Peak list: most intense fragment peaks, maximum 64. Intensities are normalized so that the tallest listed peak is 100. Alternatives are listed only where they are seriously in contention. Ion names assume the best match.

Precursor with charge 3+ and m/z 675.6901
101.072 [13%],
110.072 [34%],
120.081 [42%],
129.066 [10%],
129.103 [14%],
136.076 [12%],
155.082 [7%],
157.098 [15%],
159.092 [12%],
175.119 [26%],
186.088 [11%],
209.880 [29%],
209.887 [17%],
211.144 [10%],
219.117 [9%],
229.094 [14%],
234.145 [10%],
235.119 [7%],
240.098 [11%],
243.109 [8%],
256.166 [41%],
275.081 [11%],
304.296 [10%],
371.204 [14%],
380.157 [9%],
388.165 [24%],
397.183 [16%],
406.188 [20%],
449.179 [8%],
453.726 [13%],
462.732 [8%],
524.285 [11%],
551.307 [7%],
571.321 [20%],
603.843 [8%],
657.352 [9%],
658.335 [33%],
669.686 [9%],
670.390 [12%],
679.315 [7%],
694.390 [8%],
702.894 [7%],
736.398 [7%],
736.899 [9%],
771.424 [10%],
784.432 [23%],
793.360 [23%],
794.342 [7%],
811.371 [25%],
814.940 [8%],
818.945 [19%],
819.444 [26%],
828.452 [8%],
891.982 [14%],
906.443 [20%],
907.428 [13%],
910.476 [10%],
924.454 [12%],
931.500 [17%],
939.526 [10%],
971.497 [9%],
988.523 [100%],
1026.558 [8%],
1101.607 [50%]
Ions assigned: a1 101.072, immonium H 110.072, immonium F 120.081, y1-18 129.103, internal GP 155.082, b2 186.088, internal NN 229.094, y2 234.145, b3 243.109, y3 371.204, b5-17 380.157, b5 397.183, y10^2 551.307, y5 571.321, precursor-18^3 669.686, y6 670.390, b8-18 679.315, y14^2 771.424, y7 784.432, b9-18 793.360, b9-17 794.342, b9 811.371, y15^2 814.940, y17^2 891.982, b10-18 906.443, b10-17 907.428, b10 924.454, y8 931.500, y9-17 971.497, y9 988.523, y10 1101.607
Call: QGGPGSVNNLLGFNVSIHSK 0.99
Formula: C88H141N27O28 | Theoretical neutral mass: 2024.0439 Da | Matched intensity: 55% | Cleavages seen: 13 of 19 | From protein: Transient receptor potential cation channel subfamily A member 1 (TRPA1, O75762) | Protein positions: 423-442 | Taxon: Homo sapiens

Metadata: Sample source (organism): Homo sapiens. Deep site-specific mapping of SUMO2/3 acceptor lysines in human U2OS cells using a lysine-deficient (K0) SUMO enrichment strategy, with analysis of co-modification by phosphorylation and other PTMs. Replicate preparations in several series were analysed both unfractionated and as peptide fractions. Experimental condition: strain: U2OS; material: cells; method: Q Exactive HF; fraction: F6. Proteolysis was carried out with trypsin. Frag. method: HCD.